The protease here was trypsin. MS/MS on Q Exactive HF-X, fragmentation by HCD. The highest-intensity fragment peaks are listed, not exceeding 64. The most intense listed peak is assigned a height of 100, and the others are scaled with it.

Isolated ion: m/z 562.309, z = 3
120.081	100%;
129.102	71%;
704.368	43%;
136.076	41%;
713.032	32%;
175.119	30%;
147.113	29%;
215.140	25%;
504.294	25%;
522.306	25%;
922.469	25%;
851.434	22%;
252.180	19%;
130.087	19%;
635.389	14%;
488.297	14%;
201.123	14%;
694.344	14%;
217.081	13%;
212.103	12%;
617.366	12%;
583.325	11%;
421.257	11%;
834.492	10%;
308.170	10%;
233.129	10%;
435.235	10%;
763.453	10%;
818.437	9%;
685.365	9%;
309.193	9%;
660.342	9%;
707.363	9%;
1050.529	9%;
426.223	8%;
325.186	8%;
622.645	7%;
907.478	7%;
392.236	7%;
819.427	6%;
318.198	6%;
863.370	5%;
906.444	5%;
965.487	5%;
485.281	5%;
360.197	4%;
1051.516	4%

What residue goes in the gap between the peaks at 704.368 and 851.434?
The residue mass of phenylalanine (F) is 147.068, which matches the gap of 147.066.

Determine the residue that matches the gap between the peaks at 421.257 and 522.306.
That is a gap of 101.049, so it matches threonine (T) (residue mass 101.048).

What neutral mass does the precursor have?
1683.905 Da, the result of (m/z minus 1.00728) times 3.

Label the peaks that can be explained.
y1: 147.113
y4: 488.297
y6: 704.368
y7: 851.434
y7^2: 426.223
y8: 922.469
y9: 1050.529
b3: 308.170
b4: 421.257
b5: 522.306
b6: 635.389
b6^2: 318.198
b7: 763.453
b8: 834.492
y1-H2O: 129.102
y1-NH3: 130.087
b5-H2O: 504.294
b6-H2O: 617.366
b6-H2O^2: 309.193
int(IT): 215.140
int(SE): 217.081
Imm-F: 120.081

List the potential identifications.
HGIITLQAFSEANRK
Estimated confidence: 0.99

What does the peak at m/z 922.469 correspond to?
The ion at m/z 922.469 is y8, corresponding to the last 8 residues (AFSEANRK), charge 1+.